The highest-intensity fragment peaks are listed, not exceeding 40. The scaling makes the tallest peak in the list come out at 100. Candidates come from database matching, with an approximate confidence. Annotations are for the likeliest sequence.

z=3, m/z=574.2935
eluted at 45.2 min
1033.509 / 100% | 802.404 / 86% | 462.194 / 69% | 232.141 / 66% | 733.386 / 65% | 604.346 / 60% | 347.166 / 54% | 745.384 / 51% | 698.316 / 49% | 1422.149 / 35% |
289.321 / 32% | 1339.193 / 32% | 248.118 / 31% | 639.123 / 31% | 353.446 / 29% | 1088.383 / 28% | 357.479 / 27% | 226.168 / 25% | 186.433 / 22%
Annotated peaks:
232.14,y2
347.17,y3
462.19,y4
745.38,y7
802.40,y8
604.35,b6
733.39,b7
1033.51,b10
Possible peptides:
#1 KGFTAVEWGGILDDGR (99%)
Elemental formula: C77H117N21O24
Monoisotopic mass: 1719.8580 Da
Explained intensity: 62%
From protein: Uncharacterized protein (CT1900, Q8KB89)
Location: 360-375
Protein's organism: Chlorobaculum tepidum
Stretches of unproven order: K1-V6, G15-R16

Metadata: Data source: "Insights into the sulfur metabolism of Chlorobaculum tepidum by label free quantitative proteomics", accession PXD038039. Sample organism: Chlorobaculum tepidum TLS. Sample details: material: extracellular sulfur globules; time: 20 hours post incubation. Peptides were generated by digestion with trypsin. MS2 fragmentation method: HCD.